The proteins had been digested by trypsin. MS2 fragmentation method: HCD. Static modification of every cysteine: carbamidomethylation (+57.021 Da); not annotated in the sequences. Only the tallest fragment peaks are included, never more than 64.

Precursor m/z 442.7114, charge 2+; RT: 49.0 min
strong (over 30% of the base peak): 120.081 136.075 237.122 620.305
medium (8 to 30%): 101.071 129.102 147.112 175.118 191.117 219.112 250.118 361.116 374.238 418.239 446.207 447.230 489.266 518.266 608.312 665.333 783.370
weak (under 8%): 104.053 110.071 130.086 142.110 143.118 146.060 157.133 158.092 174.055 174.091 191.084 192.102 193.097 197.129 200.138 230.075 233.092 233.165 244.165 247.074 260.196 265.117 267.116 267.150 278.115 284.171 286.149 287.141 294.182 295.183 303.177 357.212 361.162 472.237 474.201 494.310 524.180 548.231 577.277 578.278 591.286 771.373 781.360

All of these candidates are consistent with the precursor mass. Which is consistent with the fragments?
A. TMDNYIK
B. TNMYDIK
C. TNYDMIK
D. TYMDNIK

Candidate D. b and y ions with a match: 4 for A, 3 for B, 3 for C and 7 for D.

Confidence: almost certain, 99%
Assignments: 147.11 y1 | 260.20 y2 | 374.24 y3 | 489.27 y4 | 620.31 y5 | 783.37 y6 | 265.12 b2 | 129.10 y1-18 | 130.09 y1-17 | 357.21 y3-17 | 472.24 y4-17 | 237.12 a2 | 230.08 internal DN | 247.07 internal MD | 361.12 internal MDN | 474.20 internal MDNI | 524.18 internal YMDN | 104.05 M immonium | 136.08 Y immonium